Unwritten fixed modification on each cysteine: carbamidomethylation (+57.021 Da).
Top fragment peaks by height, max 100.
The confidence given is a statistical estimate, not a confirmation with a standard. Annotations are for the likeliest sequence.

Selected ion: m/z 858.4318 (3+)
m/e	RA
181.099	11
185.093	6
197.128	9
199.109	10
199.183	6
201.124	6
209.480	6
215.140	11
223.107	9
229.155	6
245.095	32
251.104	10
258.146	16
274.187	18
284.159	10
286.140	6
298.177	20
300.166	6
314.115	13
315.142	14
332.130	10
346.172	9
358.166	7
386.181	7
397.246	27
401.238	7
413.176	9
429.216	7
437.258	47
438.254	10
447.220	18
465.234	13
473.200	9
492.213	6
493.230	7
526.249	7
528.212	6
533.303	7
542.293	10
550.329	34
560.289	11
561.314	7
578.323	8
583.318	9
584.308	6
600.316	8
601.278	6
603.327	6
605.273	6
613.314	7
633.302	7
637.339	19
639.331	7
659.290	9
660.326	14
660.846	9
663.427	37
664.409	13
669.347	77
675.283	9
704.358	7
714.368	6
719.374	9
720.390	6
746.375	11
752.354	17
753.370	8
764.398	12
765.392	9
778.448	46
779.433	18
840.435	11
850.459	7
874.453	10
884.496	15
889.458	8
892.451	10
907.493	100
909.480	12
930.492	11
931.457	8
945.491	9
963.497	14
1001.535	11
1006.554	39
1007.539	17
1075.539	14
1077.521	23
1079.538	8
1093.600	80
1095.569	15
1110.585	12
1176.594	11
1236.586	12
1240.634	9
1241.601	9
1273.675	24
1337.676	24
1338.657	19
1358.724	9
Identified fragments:
internal LT-H2O 197.128
internal SL 201.124
internal LT 215.140
a2+ 223.107
internal PM[+15.9949] 245.095
b2+ 251.104
y2+ 274.187
internal PM[+15.9949]S-H2O 314.115
internal PM[+15.9949]S 332.130
b3-H2O+ 346.172
internal WQA 386.181
y3+ 437.258
b4-H2O+ 447.220
b4+ 465.234
y4-NH3+ 533.303
y4+ 550.329
b5+ 578.323
y11-H2O++ 660.326
y5+ 663.427
y11++ 669.347
b6-H2O+ 746.375
b6+ 764.398
y6+ 778.448
b7-H2O+ 874.453
b7+ 892.451
y7+ 907.493
b8-H2O+ 945.491
b8+ 963.497
y8+ 1006.554
y9+ 1093.600
b11+ 1236.586
y10+ 1240.634
y11-CH4SO+ 1273.675
y11+ 1337.676
Peptide matches: {"YSLTLWQAASDPM[+15.9949]SVEDLLYVR": "99%"}
Elemental formula: C116H177N27O37S | Share of listed intensity explained: 54% | Backbone bonds with an ion: 16 of 21 | From protein: Protein FAM151A (FAM151A, Q8WW52) | Taxon: Homo sapiens | Precursor neutral mass: 2572.274 Da

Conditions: The biological material was derived from Homo sapiens. Conditions of this sample: material: kidney biopsy, formalin-fixed paraffin-embedded; clinical group: focal segmental glomerulosclerosis (children). Proteins were proteolysed with trypsin. Mass spectrometer: Q Exactive HF. Fragmentation method: HCD.